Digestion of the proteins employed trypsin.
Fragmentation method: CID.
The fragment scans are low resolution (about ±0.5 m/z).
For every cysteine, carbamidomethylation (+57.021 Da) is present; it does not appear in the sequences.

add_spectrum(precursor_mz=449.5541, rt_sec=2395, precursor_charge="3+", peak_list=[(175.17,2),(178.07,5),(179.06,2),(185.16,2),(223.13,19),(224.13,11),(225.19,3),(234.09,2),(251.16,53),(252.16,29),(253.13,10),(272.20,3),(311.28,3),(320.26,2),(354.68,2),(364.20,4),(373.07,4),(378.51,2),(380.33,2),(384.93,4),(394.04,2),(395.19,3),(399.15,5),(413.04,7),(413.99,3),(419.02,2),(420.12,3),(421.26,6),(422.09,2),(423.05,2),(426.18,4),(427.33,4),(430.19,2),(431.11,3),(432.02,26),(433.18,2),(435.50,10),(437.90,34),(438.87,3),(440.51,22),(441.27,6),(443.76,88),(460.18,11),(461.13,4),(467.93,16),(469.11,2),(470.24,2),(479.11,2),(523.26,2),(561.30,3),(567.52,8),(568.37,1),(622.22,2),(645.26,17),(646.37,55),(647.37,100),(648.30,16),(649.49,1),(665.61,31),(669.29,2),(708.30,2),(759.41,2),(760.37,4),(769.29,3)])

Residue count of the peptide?
It has 11 residues.

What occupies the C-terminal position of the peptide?
R, that is, arginine.

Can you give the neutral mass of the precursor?
Mass (neutral) 1345.640 Da, computed as (m/z − 1.00728) × 3.

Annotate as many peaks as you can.
272.20 -> y2, 320.26 -> b5^2, 354.68 -> y6^2, 373.07 -> y3, 395.19 -> b3-H2O, 435.50 -> b7-H2O^2, 443.76 -> p-H2O^3, 460.18 -> y4, 461.13 -> y4+i, 467.93 -> y8^2, 561.30 -> y5, 708.30 -> y6

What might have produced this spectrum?
QFHPEFTSTPR (near certain)